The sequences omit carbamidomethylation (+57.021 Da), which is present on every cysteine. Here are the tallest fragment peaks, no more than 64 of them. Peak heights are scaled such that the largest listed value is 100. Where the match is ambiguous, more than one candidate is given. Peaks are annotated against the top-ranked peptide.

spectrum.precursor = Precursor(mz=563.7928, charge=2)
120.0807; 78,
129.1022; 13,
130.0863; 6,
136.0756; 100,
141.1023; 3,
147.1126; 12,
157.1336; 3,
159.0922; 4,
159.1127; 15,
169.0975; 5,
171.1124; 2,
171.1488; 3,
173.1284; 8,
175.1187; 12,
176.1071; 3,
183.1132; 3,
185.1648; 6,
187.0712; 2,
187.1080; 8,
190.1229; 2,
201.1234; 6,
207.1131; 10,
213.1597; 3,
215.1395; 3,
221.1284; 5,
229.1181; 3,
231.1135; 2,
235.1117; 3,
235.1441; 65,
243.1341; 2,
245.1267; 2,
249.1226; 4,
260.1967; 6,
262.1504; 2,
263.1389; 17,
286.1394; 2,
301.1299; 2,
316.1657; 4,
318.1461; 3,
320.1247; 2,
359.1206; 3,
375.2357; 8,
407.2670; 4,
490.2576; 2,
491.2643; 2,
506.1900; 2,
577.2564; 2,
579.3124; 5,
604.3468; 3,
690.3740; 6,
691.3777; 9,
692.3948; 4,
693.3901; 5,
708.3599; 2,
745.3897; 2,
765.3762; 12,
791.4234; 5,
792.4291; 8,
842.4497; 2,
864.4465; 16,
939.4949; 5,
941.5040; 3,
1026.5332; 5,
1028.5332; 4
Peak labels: 147.11: y1 +K; 260.20: y2 +L; 407.27: y3 +F; 579.31: y5 +GD; 708.36: y6 +E; 765.38: y7 +G; 864.45: y8 +V; 263.14: b2 +YV; 129.10: y1-H2O; 130.09: y1-NH3; 245.13: b2-H2O; 235.14: a2; 187.07: internal-GE; 286.14: internal-VGE; 320.12: internal-GDF; 359.12: internal-GEGD; 120.08: imm. F; 136.08: imm. Y
Likeliest peptide: YVVGEGDFLK
Confidence: near certain
Lower-ranked matches: none found
Modifications: none
Formula: C53H79N11O16
Precursor mass error: +0.4 ppm
Cleavages seen: 7 of 9
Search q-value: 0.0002
Observed mass: 1125.571 Da

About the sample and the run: Proteins were proteolysed with trypsin. Spectra from Q Exactive HF, fragmentation method HCD.